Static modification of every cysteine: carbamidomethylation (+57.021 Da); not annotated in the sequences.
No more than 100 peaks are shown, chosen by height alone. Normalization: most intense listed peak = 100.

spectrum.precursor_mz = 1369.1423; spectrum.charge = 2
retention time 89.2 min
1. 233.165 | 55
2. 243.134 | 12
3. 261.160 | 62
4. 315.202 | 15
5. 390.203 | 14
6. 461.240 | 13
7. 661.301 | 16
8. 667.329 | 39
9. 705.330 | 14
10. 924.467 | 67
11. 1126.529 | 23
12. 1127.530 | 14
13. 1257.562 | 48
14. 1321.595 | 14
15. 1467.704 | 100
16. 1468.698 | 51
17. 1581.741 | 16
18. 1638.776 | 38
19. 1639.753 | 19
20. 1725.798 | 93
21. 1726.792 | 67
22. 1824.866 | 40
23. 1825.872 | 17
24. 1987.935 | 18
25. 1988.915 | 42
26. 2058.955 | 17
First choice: FLEASMAYVSGNPIMSDKEYDELK 99%
PTMs: none | Formula: C121H185N27O41S2 | Theoretical neutral mass: 2736.2663 Da | Mass error: +1.4 ppm | Intensity explained: 89% | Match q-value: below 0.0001 | Taxon: Cajanus cajan | Neutral mass: 2736.270 Da | Residues the ladder does not order: F1-L2, S5-M6, P13-I14, S16-D17, K18-E19, Y20-K24
Labelled peaks: a2 at 233.17, int. LE at 243.13, b2 at 261.16, b3 at 390.20, b4 at 461.24, b6-H2O at 661.30, y5 at 667.33, y7 at 924.47, y9 at 1126.53, y9 isotope at 1127.53, y10 at 1257.56, y12 at 1467.70, y12 isotope at 1468.70, y13 at 1581.74, y14 at 1638.78, y15 at 1725.80, y15 isotope at 1726.79, y16 at 1824.87, y16 isotope at 1825.87, y17 at 1987.94, y18 at 2058.96

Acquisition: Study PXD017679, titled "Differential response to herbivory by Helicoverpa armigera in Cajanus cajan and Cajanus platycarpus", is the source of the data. Sample: Cajanus cajan. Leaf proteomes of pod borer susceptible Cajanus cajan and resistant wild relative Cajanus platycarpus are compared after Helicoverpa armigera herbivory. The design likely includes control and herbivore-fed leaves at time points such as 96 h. Conditions of this sample: material: leaf. Proteins were subjected to digestion with trypsin. Mass spectrometer: Q Exactive HF.